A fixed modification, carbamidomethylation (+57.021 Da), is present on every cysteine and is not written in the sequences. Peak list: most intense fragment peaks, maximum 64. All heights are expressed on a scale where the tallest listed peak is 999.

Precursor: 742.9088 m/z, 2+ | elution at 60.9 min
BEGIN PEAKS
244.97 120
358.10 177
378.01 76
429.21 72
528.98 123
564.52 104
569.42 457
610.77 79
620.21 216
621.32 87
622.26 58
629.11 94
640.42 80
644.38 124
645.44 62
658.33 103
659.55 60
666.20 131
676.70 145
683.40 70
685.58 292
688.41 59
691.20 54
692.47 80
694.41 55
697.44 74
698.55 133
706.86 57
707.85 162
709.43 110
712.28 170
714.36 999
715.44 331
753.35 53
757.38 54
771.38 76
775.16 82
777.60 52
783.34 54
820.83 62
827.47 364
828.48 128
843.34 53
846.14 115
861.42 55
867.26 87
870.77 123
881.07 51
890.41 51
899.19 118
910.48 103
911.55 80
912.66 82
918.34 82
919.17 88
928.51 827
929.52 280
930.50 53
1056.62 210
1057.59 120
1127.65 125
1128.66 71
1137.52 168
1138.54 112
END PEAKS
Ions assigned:
714.36	y6+
827.47	y7+
928.51	y8+
1056.62	y9+
528.98	y9++
1127.65	y10+
564.52	y10++
685.58	y12++
244.97	b2+
358.10	b3+
429.21	b4+
658.33	b6+
771.38	b7+
683.40	b12++
697.44	y6-NH3+
910.48	y8-H2O+
753.35	b7-H2O+
715.44	y6+ iso1
828.48	y7+ iso1
929.52	y8+ iso1
1057.59	y9+ iso1
1128.66	y10+ iso1
Leading candidate: DEIAKTIPRVQNT (0.99)
PTMs: none
Precursor mass error: +2.4 ppm
Matched intensity: 54%
Bonds covered: 8 of 12
From protein: Uncharacterized methyltransferase-like C25B8.10 (SPAC25B8.10, Q9UTA8)
Taxon: Schizosaccharomyces pombe
Precursor neutral mass: 1483.803 Da
Residues the ladder does not order: P8-N12

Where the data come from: This one is from Schizosaccharomyces pombe OY26. The sample: strain: oy26; material: whole cell lysate; extract: in-gel digest with AspN. Digestion: Asp-N. Acquired on LTQ Orbitrap Elite with CID. Fragment m/z values are accurate only to about 0.5.